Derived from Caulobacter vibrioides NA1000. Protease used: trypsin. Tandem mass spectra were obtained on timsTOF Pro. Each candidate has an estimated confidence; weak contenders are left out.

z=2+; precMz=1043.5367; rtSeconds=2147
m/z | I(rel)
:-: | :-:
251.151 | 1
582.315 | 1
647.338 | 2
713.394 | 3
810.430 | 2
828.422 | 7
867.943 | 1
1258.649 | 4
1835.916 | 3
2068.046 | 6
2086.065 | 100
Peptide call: IHTFTIDPATGVWPTHHR
Confidence: 0.90
Mods: none
Elemental formula: C96H140N28O25
Mass error: +2.1 ppm
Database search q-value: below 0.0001
From protein: Succinate--CoA ligase [ADP-forming] subunit beta (sucC, B8GYZ1)
Annotation:
m/z 647.338: y5
m/z 1258.649: y11
m/z 867.943: y15(2+)
m/z 1835.916: y16
m/z 251.151: b2
m/z 713.394: b6
m/z 828.422: b7
m/z 582.315: b5-H2O
m/z 810.430: b7-H2O
m/z 2086.065: precursor